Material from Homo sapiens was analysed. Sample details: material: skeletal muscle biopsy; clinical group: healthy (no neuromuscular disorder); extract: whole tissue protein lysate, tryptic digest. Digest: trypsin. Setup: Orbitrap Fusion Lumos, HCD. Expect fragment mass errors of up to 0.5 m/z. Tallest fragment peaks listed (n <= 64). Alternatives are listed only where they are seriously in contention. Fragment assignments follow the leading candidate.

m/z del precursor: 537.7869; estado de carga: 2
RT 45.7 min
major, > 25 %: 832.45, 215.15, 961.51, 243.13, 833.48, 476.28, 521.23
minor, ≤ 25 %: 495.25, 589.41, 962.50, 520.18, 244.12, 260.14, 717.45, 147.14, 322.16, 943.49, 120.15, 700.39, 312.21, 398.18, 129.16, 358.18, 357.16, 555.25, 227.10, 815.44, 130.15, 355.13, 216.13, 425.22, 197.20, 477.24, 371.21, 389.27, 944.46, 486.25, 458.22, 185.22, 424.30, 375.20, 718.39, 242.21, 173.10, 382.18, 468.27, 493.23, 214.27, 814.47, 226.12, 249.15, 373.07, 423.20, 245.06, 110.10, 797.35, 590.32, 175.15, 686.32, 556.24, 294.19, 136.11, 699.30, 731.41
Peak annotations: y1 (147.14), y2 (260.14), y3 (389.27), y4 (476.28), y5 (589.41), y6 (717.45), y7 (832.45), y8 (961.51), b2 (243.13), b3 (358.18), b4 (486.25), b6 (686.32), y1-H2O (129.16), y2-H2O (242.21), y3-H2O (371.21), y6-NH3 (700.39), y7-H2O (814.47), y8-H2O (943.49), b4-H2O (468.27), b7-H2O (797.35), a2 (215.15), y4 isotope (477.24), y5 isotope (590.32), y6 isotope (718.39), y7 isotope (833.48), y8 isotope (962.50)
Proposed sequence: LEDQLSEIK
Chance of being right: 50%
Also possible: LEDQLSELK, 50%
I/L variants: identical fragment masses.